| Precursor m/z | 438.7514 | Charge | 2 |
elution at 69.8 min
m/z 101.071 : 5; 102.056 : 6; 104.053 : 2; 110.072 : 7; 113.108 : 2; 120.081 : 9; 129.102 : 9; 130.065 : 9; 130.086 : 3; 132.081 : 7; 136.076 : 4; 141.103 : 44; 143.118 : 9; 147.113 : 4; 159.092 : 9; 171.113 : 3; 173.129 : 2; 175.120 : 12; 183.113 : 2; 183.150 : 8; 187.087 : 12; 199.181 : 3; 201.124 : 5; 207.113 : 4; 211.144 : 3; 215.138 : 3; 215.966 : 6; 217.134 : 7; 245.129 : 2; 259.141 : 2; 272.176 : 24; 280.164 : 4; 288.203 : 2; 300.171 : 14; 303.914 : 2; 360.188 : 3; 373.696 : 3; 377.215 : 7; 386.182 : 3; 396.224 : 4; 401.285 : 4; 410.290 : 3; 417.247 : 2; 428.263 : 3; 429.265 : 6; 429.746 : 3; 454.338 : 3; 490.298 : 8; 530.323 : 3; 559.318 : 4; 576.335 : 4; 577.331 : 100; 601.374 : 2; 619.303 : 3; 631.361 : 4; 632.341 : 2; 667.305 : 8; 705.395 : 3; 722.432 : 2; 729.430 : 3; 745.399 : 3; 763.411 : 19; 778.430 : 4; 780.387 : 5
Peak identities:
159.092: immonium W
173.129: internal SL-CO
175.120: y1
183.113: internal SL-H2O
201.124: internal SL
215.138: internal LT
259.141: y2-NH3
272.176: a2
280.164: y5-H2O++
300.171: b2
360.188: y3-NH3
373.696: y6-NH3++
377.215: y3
429.746: p-H2O++
490.298: y4
559.318: y5-H2O
577.331: y5
745.399: y6-H2O
763.411: y6
Possible peptides:
* LWSLTTR (very high, 99%)
Mods: none; Mass error: +2.0 ppm; Intensity explained: 48%; Species: Mus musculus; Measured neutral mass: 875.488 Da; Residues the ladder does not order: none

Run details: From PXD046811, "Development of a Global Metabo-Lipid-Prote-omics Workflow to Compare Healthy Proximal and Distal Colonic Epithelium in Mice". The sample was prepared from Mus musculus. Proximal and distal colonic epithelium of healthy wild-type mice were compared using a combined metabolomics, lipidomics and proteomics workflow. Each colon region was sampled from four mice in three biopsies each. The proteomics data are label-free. Sample conditions: genotype: wild type; health: healthy. The proteins were cleaved with trypsin. For these measurements the instrument was Q Exactive HF-X and fragmentation was done by HCD.